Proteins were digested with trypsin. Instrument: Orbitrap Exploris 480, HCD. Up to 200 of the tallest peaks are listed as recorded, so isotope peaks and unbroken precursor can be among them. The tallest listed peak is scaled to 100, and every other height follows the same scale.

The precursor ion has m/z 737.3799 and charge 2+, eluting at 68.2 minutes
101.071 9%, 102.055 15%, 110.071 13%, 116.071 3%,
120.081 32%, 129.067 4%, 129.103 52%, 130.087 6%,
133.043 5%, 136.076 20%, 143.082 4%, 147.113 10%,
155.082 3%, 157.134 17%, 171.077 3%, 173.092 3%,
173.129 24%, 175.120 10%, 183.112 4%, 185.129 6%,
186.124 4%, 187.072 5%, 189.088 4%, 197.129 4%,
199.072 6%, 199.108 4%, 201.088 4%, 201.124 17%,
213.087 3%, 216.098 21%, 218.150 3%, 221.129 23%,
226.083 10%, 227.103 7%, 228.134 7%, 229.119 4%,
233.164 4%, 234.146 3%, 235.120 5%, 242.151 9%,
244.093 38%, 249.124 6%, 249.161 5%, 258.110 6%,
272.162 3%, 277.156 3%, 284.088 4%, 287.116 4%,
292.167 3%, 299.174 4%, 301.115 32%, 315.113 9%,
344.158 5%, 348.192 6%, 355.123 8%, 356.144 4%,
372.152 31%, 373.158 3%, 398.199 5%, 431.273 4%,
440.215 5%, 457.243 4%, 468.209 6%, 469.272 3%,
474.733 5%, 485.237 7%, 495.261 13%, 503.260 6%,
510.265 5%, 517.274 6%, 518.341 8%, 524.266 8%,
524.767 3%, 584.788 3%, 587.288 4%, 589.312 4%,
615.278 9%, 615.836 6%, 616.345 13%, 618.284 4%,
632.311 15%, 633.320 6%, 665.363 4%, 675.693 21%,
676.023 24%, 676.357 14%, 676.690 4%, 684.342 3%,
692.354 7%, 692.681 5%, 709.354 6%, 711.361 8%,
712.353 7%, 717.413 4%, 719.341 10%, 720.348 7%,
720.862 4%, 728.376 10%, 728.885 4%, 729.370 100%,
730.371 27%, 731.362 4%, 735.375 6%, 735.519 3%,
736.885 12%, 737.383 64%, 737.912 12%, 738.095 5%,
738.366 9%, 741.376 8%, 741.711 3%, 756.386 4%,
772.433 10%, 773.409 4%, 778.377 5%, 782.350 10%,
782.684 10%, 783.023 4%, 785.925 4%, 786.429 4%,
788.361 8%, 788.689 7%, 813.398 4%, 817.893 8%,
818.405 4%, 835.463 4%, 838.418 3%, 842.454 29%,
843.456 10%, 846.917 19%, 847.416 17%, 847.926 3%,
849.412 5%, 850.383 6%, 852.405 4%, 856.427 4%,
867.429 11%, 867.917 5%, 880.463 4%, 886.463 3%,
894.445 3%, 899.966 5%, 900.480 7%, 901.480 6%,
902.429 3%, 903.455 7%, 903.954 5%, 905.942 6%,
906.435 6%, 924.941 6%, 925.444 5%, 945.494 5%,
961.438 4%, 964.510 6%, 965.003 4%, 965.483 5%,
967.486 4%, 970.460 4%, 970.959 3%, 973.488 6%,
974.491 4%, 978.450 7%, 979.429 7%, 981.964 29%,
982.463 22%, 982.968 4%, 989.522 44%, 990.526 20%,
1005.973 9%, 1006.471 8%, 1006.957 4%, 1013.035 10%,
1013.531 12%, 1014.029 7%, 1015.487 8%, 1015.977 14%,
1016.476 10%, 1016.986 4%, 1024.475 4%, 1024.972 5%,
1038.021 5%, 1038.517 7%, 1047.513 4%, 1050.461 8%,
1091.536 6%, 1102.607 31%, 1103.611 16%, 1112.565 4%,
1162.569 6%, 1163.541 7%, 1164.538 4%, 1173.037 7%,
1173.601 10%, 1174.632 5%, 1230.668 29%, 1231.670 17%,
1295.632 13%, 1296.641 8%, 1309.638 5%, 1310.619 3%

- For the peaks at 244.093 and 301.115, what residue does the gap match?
  Taking the difference yields 57.022, in agreement with glycine (G), residue mass 57.021.

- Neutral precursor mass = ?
  Taking the proton mass 1.00728 off the m/z and then multiplying by 2 gives 1472.745 Da.

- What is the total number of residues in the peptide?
  It has 13 residues.

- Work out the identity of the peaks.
  m/z 101.07: internal GA-CO
m/z 102.06: immonium E
m/z 110.07: immonium H
m/z 120.08: immonium F
m/z 129.07: internal GA
m/z 129.10: y1-H2O
m/z 130.09: y1-NH3
m/z 147.11: y1
m/z 157.13: internal AL-CO
m/z 185.13: internal AL
m/z 187.07: internal EG
m/z 216.10: a2
m/z 226.08: b2-H2O
m/z 234.15: y2
m/z 235.12: internal PH
m/z 242.15: internal GAL
m/z 244.09: b2
m/z 258.11: internal EGA
m/z 284.09: b3-NH3
m/z 301.12: b3
m/z 344.16: a4
m/z 348.19: y3
m/z 355.12: b4-NH3
m/z 372.15: b4
m/z 373.16: b4 isotope
m/z 457.24: a5
m/z 468.21: b5-NH3
m/z 485.24: b5
m/z 495.26: y4
m/z 615.28: b6-NH3
m/z 615.84: y11^2
m/z 632.31: b6
m/z 633.32: b6 isotope
m/z 711.36: y6-H2O
m/z 728.38: prec-H2O^2
m/z 729.37: y6
m/z 730.37: y6 isotope
m/z 737.38: prec^2
m/z 989.52: y8
m/z 990.53: y8 isotope
m/z 1102.61: y9
m/z 1103.61: y9 isotope
m/z 1230.67: y11
m/z 1231.67: y11 isotope
m/z 1309.64: b12-H2O
m/z 1310.62: b12-NH3

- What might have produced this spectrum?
  NEGALFLPHFNSK
Confidence in the match: 99%

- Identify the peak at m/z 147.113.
  That's y1 at m/z 147.113, in other words the last residue (K), charge 1+.

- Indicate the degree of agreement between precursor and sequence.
  That is an error of +2.7 ppm, since the calculated m/z is 737.3779.

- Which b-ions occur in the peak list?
  b2, b3, b4, b5 and b6.